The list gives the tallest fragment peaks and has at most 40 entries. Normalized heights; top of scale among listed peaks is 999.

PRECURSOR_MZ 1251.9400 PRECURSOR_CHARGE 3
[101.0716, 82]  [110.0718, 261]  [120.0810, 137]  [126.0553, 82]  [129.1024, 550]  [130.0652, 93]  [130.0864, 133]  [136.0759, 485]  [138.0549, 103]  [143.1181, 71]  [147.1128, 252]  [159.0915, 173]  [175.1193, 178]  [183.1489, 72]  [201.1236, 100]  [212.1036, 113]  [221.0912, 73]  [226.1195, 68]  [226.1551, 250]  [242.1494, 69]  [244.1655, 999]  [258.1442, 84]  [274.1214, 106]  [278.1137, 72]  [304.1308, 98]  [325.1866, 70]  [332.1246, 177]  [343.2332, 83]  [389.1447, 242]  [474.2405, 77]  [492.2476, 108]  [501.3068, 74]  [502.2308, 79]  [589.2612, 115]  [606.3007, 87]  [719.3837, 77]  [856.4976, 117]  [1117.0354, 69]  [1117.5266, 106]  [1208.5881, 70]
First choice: EGYGLSWNPNLSGHLLSASDDHTIC(cam)LWDISAVPK isolated at M+1 (low)
Fragment ions:
[101.0716, 82][?]  [110.0718, 261][imm. H]  [120.0810, 137][?]  [126.0553, 82][?]  [129.1024, 550][y1-18]  [130.0652, 93][?]  [130.0864, 133][y1-17]  [136.0759, 485][imm. Y]  [138.0549, 103][?]  [143.1181, 71][?]  [147.1128, 252][y1]  [159.0915, 173][imm. W]  [175.1193, 178][?]  [183.1489, 72][?]  [201.1236, 100][internal-LS]  [212.1036, 113][internal-NP]  [221.0912, 73][internal-GY]  [226.1195, 68][?]  [226.1551, 250][y2-18]  [242.1494, 69][y5-18^2+]  [244.1655, 999][y2]  [258.1442, 84][internal-GLS]  [274.1214, 106][internal-IC(cam)]  [278.1137, 72][internal-GYG]  [304.1308, 98][?]  [325.1866, 70][internal-PNL]  [332.1246, 177][b3-18]  [343.2332, 83][y3]  [389.1447, 242][b4-18]  [474.2405, 77][?]  [492.2476, 108][?]  [501.3068, 74][y5]  [502.2308, 79][b5-18]  [589.2612, 115][b6-18]  [606.3007, 87][internal-PNLSGH]  [719.3837, 77][?]  [856.4976, 117][?]  [1117.0354, 69][?]  [1117.5266, 106][?]  [1208.5881, 70][y33^3+]

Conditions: Sample species: Homo sapiens. Recorded for this sample: material: peripheral blood mononuclear cells; treatment: inflammatory stimulation; extract: nuclear proteins; method: Q Exactive LC-MS/MS. Proteolytic enzyme: trypsin. Ion dissociation was performed by HCD.